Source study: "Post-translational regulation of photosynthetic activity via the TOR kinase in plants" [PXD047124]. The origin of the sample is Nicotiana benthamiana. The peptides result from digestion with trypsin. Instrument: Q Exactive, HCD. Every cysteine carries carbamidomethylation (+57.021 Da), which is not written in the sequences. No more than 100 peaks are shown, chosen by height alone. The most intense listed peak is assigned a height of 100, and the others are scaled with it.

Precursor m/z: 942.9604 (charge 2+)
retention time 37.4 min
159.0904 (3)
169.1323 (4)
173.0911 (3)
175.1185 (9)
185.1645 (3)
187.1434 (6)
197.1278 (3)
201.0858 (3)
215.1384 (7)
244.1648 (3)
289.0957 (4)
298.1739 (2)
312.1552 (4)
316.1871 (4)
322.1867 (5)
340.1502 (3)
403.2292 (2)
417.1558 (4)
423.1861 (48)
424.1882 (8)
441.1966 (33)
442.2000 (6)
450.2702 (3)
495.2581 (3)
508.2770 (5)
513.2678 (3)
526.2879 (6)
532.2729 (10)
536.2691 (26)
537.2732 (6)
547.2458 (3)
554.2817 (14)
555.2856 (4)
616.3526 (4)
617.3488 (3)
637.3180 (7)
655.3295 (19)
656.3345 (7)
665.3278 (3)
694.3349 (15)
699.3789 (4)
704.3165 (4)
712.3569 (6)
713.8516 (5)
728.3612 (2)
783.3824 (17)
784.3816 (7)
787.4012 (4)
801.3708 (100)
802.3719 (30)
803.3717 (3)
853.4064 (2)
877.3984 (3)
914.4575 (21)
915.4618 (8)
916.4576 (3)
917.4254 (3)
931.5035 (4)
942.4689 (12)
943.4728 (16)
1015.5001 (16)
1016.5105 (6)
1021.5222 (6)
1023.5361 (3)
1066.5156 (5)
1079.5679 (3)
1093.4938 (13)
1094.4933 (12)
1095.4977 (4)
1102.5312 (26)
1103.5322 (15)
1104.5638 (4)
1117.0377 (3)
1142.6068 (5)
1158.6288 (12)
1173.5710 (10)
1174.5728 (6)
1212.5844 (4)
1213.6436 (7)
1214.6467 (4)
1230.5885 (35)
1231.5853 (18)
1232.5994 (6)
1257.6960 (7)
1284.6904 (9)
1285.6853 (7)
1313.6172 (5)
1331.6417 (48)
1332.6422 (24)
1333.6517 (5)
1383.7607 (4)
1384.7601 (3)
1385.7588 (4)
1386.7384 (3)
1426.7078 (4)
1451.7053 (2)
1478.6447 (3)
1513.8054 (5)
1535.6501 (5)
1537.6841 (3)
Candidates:
1. (pyro)-QDITITGASTLPGDEVER 99%
Mods: cyclisation to pyroglutamate on the N-terminus
Chemical formula: C79H129N21O32
Precursor mass error: -2.7 ppm
Bond coverage: 13 of 17
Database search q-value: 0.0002
Stretches of unproven order: Q1-I3, G13-D14, V16-E17
Peak assignments:
m/z 175.12: y1
m/z 403.23: y3
m/z 532.27: y4
m/z 704.32: y6
m/z 801.37: y7
m/z 914.46: y8
m/z 1015.50: y9
m/z 1102.53: y10
m/z 1173.57: y11
m/z 1230.59: y12
m/z 1331.64: y13
m/z 340.15: b3
m/z 441.20: b4
m/z 554.28: b5
m/z 655.33: b6
m/z 712.36: b7
m/z 783.38: b8
m/z 1212.58: y12-H2O
m/z 1313.62: y13-H2O
m/z 1426.71: y14-H2O
m/z 713.85: y14-H2O++
m/z 423.19: b4-H2O
m/z 536.27: b5-H2O
m/z 637.32: b6-H2O
m/z 694.33: b7-H2O
m/z 312.16: a3
m/z 526.29: a5
m/z 187.14: internal IT-CO
m/z 197.13: internal IT-H2O
m/z 215.14: internal IT
m/z 298.17: internal TIT-H2O
m/z 316.19: internal TIT
m/z 424.19: b4-H2O 13C
m/z 442.20: b4 13C
m/z 537.27: b5-H2O 13C
m/z 555.29: b5 13C
m/z 656.33: b6 13C
m/z 784.38: b8 13C
m/z 802.37: y7 13C
m/z 803.37: y7 13C2
m/z 915.46: y8 13C
m/z 916.46: y8 13C2
m/z 1016.51: y9 13C
m/z 1103.53: y10 13C
m/z 1174.57: y11 13C
m/z 1231.59: y12 13C
m/z 1232.60: y12 13C2
m/z 1332.64: y13 13C
m/z 1333.65: y13 13C2